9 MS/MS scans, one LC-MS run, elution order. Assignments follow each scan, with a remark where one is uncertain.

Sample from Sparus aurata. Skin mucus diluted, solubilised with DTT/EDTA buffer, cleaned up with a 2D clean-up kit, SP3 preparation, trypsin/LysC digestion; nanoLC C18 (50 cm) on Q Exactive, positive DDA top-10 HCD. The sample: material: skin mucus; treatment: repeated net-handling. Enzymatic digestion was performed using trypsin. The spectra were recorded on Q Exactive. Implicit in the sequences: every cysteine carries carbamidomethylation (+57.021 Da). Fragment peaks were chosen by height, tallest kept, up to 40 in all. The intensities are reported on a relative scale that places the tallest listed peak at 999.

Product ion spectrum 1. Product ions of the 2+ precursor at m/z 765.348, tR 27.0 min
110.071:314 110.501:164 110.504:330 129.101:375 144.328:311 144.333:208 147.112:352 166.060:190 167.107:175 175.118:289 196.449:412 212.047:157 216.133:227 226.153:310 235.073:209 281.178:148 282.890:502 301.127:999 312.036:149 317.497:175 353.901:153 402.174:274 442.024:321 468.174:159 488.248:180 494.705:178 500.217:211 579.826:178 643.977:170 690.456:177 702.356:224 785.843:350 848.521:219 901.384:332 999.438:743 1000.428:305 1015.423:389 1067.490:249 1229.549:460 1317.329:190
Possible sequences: {"YHTINSHNCEVR": "highly likely"}
Source protein: Heterogeneous nuclear ribonucleoprotein A1b (HNRNPA1L2, A0A671X7L2) | Organism: Sparus aurata | Order not shown by the fragments: Y1-H2, S6-V11
Annotation:
  175.118 y1
  901.384 y7
  1015.423 y8
  1229.549 y10
  301.127 b2
  402.174 b3
  110.071 imm H

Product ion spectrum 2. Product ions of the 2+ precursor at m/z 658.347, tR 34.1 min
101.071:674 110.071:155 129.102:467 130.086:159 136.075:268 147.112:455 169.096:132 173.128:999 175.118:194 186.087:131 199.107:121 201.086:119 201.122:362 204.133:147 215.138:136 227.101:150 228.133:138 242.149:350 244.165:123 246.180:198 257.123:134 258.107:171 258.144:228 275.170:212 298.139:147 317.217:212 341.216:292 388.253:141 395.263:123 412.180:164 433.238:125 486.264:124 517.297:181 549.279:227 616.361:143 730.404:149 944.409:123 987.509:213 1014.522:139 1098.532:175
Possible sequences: {"SLQEQNVEIQK": "almost certain"}
Source protein: Si:ch211-220f16.2 (A0A671XRT6) | Organism: Sparus aurata | Order not shown by the fragments: S1-L2, E4-Q5
Annotation:
  147.112 y1
  275.170 y2
  388.253 y3
  517.297 y4
  616.361 y5
  730.404 y6
  987.509 y8
  201.122 b2
  129.102 y1-H2O
  130.086 y1-NH3
  258.144 y2-NH3
  1098.532 y9-NH3
  549.279 y9-H2O++
  173.128 a2
  242.149 internal-LQ
  258.107 internal-QE
  101.071 imm Q

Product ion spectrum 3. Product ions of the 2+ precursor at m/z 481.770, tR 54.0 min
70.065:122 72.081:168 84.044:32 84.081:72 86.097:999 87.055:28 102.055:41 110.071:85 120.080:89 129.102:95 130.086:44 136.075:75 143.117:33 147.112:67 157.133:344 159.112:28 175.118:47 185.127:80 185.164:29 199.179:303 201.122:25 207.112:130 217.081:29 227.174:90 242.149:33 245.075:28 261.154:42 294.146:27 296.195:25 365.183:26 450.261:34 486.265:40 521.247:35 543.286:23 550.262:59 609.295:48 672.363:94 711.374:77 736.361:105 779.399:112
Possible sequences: {"LLSVGQAM[Oxidation]K": "almost certain"}
Source protein: Desmoplakin b (LOC115591463, A0A671W225) | Organism: Sparus aurata | Order not shown by the fragments: S3-V4, G5-Q6
Annotation:
  147.112 y1
  294.146 y2
  365.183 y3
  550.262 y5
  736.361 y7
  227.174 b2
  129.102 y1-H2O
  130.086 y1-NH3
  486.265 y5-CH4SO
  672.363 y7-CH4SO
  296.195 b3-H2O
  199.179 a2
  201.122 internal-LS
  72.081 imm V
  84.044 imm Q-NH3
  84.081 imm K-NH3
  86.097 imm L/I

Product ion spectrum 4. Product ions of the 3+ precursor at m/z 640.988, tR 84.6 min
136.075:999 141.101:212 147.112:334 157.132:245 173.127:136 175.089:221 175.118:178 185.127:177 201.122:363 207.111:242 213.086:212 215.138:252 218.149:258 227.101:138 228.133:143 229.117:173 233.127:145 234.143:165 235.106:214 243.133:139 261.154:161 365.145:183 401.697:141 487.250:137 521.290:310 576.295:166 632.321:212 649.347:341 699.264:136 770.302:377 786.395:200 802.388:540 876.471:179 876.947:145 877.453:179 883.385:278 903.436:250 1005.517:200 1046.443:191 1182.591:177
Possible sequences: {"LSGANPYTTITPESIDNK": "highly likely"}
Source protein: Actinin alpha 4 (ACTN4, A0A671W9K9) | Organism: Sparus aurata | Order not shown by the fragments: L1-S2, G3-I10, P12-E13, S14-D16
Annotation:
  147.112 y1
  261.154 y2
  576.295 y5
  802.388 y7
  401.697 y7++
  903.436 y8
  201.122 b2
  173.127 a2
  136.075 imm Y

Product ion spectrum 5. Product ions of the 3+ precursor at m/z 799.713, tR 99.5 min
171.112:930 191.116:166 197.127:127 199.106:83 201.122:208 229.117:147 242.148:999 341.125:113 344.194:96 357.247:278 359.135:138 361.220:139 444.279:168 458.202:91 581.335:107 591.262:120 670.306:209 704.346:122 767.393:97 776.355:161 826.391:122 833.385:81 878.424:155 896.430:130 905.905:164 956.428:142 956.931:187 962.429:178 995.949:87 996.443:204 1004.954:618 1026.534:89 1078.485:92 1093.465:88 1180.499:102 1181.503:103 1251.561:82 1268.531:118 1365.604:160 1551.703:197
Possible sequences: {"GIAFPTCVSVNNCVCHHSPLK": "almost certain"}
Source protein: Proliferation-associated 2G4, b (pa2g4b, A0A671VN43) | Organism: Sparus aurata | Order not shown by the fragments: G1-I2, C7-V8, S9-V10, N12-V14, C15-H16, P19-K21
Annotation:
  357.247 y3
  444.279 y4
  581.335 y5
  878.424 y7
  1251.561 y10
  1365.604 y11
  1551.703 y13
  776.355 y13++
  905.905 y15++
  956.428 y16++
  1004.954 y17++
  1078.485 y18++
  171.112 b2
  242.148 b3
  995.949 y17-H2O++
  996.443 y17-NH3++
  199.106 internal-PT
  341.125 internal-PTC-H2O
  359.135 internal-PTC
  458.202 internal-PTCV
  956.931 y16++ iso1

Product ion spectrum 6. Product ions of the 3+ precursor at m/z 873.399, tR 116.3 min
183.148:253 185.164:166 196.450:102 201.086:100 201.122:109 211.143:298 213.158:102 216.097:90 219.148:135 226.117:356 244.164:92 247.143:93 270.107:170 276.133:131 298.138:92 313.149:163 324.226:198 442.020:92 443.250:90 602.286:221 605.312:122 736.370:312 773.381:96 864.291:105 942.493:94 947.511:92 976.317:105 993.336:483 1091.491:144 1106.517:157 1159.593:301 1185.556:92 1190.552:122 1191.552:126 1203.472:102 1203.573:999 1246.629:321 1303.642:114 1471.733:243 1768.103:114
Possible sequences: {"QCTDCGAAEPLLVPGDLTDEETVK": "highly likely"}
Source protein: Zgc:101858 (zgc:101858, A0A671XMP5) | Organism: Sparus aurata | Order not shown by the fragments: Q1-A8, P10-L11, L12-V13, G15-D19, E20-K24
Annotation:
  605.312 y5
  1106.517 y10
  1203.573 y11
  602.286 y11++
  864.291 b8
  993.336 b9
  1203.472 b11
  1185.556 y11-H2O
  976.317 b9-NH3
  270.107 internal-PGD
  298.138 internal-AEP
  324.226 internal-PLL

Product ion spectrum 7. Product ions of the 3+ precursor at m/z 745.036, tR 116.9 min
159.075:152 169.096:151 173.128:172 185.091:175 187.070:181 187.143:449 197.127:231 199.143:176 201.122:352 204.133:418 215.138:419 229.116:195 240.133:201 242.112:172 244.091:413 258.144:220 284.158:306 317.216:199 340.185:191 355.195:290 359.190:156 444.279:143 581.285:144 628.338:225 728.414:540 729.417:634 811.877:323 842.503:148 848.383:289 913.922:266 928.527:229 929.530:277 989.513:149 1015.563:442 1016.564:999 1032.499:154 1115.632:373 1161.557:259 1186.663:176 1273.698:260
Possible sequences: {"ADPSTITVSSLEAISAAHGYDK": "about even"}
Annotation:
  848.383 y8
  1032.499 y10
  1161.557 y11
  581.285 y11++
  187.070 b2
  159.075 a2

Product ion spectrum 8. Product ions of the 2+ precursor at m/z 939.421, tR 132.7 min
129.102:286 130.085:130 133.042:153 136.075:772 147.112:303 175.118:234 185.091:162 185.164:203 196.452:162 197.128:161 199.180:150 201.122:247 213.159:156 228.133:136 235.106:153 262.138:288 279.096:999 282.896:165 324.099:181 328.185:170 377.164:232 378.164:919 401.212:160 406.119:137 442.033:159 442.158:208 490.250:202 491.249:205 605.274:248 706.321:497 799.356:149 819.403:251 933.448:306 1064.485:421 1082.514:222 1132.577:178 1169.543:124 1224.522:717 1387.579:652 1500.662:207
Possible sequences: {"YDVLYCMNITDIDDK": "almost certain"}
Source protein: Cysteine--tRNA ligase, cytoplasmic (CARS1, A0A671X7Q2) | Organism: Sparus aurata | Order not shown by the fragments: Y1-D2
Annotation:
  147.112 y1
  262.138 y2
  377.164 y3
  490.250 y4
  605.274 y5
  706.321 y6
  819.403 y7
  933.448 y8
  1064.485 y9
  1224.522 y10
  1387.579 y11
  1500.662 y12
  279.096 b2
  378.164 b3
  491.249 b4
  129.102 y1-H2O
  130.085 y1-NH3
  185.164 internal-VL-CO
  213.159 internal-VL
  228.133 internal-NI
  324.099 internal-YC
  328.185 internal-DVL
  406.119 internal-CMN
  133.042 imm C(cam)
  136.075 imm Y

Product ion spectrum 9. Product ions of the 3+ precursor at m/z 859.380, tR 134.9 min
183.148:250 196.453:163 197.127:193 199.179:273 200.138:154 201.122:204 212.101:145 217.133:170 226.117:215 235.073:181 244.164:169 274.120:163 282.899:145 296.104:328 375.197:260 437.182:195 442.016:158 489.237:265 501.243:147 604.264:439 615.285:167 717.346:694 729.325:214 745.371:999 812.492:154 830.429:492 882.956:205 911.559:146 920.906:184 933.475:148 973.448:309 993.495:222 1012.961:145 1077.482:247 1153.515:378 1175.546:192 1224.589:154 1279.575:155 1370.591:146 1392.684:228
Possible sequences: {"NPFQQNMLSM[Oxidation]SECYILDNGGNK": "highly likely", "NPFQQNM[Oxidation]LSMSECYILDNGGNK": "less likely"}
Source protein: Scinderin like a (scinla, A0A671V506) | Organism: Sparus aurata | Order not shown by the fragments: N1-P2, F3-Q5, M7-L8, S9-E12, G19-K22
Annotation (top candidate):
  375.197 y4
  489.237 y5
  604.264 y6
  717.346 y7
  830.429 y8
  993.495 y9
  1153.515 y10
  212.101 b2
  615.285 b5
  729.325 b6
  973.448 b8
  437.182 internal-CYI
  501.243 internal-PFQQ